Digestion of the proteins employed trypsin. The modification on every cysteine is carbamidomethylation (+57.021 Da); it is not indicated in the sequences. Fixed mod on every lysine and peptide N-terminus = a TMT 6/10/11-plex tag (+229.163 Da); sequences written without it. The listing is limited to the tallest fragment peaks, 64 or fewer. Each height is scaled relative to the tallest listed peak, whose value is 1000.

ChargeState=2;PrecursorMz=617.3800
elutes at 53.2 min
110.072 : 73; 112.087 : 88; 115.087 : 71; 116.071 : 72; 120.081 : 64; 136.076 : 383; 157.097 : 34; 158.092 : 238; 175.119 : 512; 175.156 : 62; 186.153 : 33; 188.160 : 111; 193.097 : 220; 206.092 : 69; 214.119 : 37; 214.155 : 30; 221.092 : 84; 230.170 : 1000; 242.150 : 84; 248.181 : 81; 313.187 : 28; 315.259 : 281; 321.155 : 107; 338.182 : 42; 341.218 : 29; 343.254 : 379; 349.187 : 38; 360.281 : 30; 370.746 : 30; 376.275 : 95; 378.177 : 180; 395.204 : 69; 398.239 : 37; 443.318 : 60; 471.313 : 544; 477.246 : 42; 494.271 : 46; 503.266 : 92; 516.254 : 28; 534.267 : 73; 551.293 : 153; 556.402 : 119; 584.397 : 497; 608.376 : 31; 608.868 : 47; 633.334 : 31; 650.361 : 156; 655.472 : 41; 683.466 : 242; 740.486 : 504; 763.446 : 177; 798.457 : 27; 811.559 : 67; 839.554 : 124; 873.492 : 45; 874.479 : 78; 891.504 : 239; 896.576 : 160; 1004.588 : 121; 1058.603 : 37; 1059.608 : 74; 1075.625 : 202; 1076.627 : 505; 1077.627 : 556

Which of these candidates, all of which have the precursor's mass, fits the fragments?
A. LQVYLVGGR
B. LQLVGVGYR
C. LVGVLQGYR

Option B. Series b and y, matched ions: 5 for A, 15 for B and 7 for C.

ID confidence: firm
Peak identities: 175.119: y1 | 338.182: y2 | 395.204: y3 | 494.271: y4 | 551.293: y5 | 650.361: y6 | 763.446: y7 | 891.504: y8 | 343.254: b1 | 471.313: b2 | 584.397: b3 | 683.466: b4 | 740.486: b5 | 839.554: b6 | 896.576: b7 | 158.092: y1-NH3 | 321.155: y2-NH3 | 378.177: y3-NH3 | 477.246: y4-NH3 | 534.267: y5-NH3 | 633.334: y6-NH3 | 874.479: y8-NH3 | 315.259: a1 | 443.318: a2 | 556.402: a3 | 655.472: a4 | 811.559: a6 | 608.376: precursor-H2O^2 | 608.868: precursor-NH3^2 | 157.097: internal VG | 193.097: internal GY-CO | 214.119: internal GVG | 214.155: internal QL-CO | 221.092: internal GY | 242.150: internal QL | 313.187: internal VGVG | 341.218: internal QLV | 398.239: internal QLVG | 112.087: Imm-R-NH3 | 136.076: Imm-Y | 230.170: tag ion